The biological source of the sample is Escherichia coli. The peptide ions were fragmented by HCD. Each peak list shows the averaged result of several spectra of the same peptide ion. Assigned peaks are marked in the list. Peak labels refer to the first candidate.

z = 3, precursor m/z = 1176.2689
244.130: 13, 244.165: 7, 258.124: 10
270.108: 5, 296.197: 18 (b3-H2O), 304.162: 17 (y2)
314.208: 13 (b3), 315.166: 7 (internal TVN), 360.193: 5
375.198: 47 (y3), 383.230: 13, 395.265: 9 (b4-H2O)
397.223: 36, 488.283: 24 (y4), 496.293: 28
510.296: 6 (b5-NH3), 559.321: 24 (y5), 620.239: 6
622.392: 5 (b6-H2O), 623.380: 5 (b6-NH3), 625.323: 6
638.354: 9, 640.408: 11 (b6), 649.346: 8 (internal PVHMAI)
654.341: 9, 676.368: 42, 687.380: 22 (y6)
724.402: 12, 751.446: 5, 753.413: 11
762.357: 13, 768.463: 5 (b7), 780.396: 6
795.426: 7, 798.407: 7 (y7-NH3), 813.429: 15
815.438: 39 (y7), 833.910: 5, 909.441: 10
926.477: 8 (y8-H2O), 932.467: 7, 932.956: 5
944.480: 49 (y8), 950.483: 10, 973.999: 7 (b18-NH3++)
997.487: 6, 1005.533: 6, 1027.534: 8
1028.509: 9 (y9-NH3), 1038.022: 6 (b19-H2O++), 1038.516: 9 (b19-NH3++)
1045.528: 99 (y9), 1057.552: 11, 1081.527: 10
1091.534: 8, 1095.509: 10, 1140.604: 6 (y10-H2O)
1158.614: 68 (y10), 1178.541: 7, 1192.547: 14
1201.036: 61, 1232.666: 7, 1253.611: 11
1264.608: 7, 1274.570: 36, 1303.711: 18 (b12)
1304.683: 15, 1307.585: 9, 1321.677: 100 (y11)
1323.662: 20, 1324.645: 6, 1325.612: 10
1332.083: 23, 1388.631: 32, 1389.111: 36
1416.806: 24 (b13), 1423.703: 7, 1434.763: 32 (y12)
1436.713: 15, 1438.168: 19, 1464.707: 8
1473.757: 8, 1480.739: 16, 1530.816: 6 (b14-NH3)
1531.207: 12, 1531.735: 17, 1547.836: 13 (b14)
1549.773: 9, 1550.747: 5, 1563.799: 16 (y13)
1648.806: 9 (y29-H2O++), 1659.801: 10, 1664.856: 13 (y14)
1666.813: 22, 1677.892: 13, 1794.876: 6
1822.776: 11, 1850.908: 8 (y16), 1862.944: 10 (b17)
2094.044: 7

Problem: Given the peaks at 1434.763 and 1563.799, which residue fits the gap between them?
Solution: gap=129.036; residue=glutamate (E); residue mass=129.043

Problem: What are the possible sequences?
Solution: {"VITVNIQPVHMAIMEGETEIYLTEQQALAER": "almost certain"}

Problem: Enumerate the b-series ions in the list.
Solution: b3, b6, b7, b12, b13, b14 and b17.

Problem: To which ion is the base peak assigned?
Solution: It is y11 at m/z 1321.677: the last 11 residues (YLTEQQALAER), charge 1+.

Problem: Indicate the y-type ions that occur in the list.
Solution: y2, y3, y4, y5, y6, y7, y8, y9, y10, y11, y12, y13, y14 and y16.